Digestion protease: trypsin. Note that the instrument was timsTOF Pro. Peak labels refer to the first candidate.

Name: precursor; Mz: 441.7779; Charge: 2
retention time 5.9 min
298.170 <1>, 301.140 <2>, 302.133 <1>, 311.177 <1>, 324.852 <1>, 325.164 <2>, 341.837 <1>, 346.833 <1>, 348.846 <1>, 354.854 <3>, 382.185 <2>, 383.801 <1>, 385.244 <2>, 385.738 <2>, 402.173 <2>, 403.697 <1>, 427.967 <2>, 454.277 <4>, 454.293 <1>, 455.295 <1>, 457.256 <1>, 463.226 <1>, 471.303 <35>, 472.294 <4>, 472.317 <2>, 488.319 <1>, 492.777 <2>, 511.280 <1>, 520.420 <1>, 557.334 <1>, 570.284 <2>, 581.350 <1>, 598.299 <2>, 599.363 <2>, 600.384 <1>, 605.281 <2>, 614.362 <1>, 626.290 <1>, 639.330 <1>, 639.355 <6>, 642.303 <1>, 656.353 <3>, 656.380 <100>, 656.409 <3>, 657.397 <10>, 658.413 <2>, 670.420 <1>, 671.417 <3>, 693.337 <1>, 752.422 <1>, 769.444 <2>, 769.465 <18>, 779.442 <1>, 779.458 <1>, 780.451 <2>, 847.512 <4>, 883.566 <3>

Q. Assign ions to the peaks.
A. 471.303 is y4, 599.363 is y5, 656.380 is y6, 769.465 is y7, 385.244 is y7 2+, 454.277 is y4-NH3, 639.355 is y6-NH3

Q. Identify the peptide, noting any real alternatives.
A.
1. LIGQPAKR 0.99

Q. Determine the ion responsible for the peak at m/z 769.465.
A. m/z 769.465 is labelled y7, which refers to the last 7 residues (IGQPAKR), charge 1+.

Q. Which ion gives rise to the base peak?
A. m/z 656.380 is assigned as y6, that is, the last 6 residues (GQPAKR), charge 1+.

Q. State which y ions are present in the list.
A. y4, y5, y6 and y7.

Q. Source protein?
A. Chaperone protein DnaK (dnaK, P20442), residues 49 to 56.